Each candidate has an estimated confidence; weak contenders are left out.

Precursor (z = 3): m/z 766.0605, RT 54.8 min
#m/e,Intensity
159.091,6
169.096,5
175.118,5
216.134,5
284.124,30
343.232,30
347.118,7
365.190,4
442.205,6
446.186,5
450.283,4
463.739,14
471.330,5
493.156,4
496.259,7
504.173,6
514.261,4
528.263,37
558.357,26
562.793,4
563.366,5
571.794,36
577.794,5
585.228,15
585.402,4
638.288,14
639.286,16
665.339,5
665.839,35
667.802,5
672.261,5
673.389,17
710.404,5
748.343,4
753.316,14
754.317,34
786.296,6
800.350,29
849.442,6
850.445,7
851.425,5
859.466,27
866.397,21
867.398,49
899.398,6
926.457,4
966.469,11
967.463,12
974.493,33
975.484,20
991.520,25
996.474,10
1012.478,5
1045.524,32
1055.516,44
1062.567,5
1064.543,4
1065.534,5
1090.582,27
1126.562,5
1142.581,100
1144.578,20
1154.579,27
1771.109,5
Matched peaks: 343.232 y3 | 471.330 y4 | 558.357 y5 | 673.389 y6 | 859.466 y7 | 974.493 y8 | 1045.524 y9 | 1142.581 y10 | 571.794 y10²⁺ | 867.398 y15²⁺ | 450.283 b4 | 563.366 b5 | 710.404 b6 | 463.739 b8²⁺ | 1055.516 b9 | 528.263 b9²⁺ | 1154.579 b10 | 577.794 b10²⁺ | 514.261 y9-H2O²⁺ | 562.793 y10-H2O²⁺ | 991.520 b9-CH4SO | 1090.582 b10-CH4SO | 169.096 PA internal | 216.134 SK internal | 284.124 PAD internal | 493.156 M[Oxidation]SEE internal | 504.173 DWDS internal | 585.228 PADWD internal | 672.261 PADWDS internal | 159.091 imm W
Call: LKAHLM[Oxidation]SEEVPADWDSKPVK
Est. probability: 0.99
Mods: oxidation on M6; Chemical formula: C102H162N26O32S; Monoisotopic mass: 2295.1569 Da; Matched intensity: 64%; Backbone bonds with an ion: 13 of 19; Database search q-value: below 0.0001; Taxon: Mytilus edulis

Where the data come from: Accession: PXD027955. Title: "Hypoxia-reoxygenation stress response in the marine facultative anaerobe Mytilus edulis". Taxon: Mytilus edulis. The protein sample was treated with trypsin for digestion. Measurements were performed with Q Exactive as the instrument.